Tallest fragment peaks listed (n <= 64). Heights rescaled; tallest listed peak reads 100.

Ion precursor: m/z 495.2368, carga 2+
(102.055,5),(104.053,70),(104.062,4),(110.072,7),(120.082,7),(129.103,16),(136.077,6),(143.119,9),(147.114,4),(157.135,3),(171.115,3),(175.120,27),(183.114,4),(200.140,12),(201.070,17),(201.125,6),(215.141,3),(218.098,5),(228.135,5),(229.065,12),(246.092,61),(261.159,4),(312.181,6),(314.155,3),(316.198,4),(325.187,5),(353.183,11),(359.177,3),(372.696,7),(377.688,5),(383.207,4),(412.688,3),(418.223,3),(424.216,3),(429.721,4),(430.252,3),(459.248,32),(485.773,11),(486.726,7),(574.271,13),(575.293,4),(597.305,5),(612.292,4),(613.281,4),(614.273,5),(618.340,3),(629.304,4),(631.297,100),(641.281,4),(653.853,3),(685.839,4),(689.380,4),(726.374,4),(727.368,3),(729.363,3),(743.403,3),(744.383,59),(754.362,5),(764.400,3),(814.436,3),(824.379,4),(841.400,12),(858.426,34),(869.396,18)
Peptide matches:
  MNIGDFHR | confident, 99%
Theoretical neutral mass: 988.4549 Da
Explained intensity: 71%
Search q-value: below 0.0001
From protein: Delta-aminolevulinic acid dehydratase (C3Y92_18180, A0A4P6HUA9)
Location: 1-8
Measured neutral mass: 988.459 Da
Residues whose order the peaks leave open: none
Peak annotations:
mz,ion
104.053,imm(M)
110.072,imm(H)
120.082,imm(F)
143.119,internal IG-CO
171.115,internal IG
175.120,y1
200.140,internal NI-CO
218.098,a2
228.135,internal NI
229.065,b2-NH3
246.092,b2
312.181,y2
359.177,b3
372.696,y6^2
429.721,y7^2
459.248,y3
486.726,precursor-NH3^2
574.271,y4
613.281,y5-H2O
614.273,y5-NH3
631.297,y5
726.374,y6-H2O
744.383,y6
841.400,y7-NH3
858.426,y7

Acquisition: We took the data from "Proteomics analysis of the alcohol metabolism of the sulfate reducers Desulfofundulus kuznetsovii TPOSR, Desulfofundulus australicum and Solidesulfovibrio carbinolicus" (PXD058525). Recorded for this sample: material: cells; genotype: wild type; treatment: electron donor: methanol; dose: 20 mM; medium: sulfate basal medium with cobalt and vitamin B12; time: mid-exponential phase. Digestion protease: trypsin. Mass spectrometer Orbitrap Exploris 480, fragmentation HCD.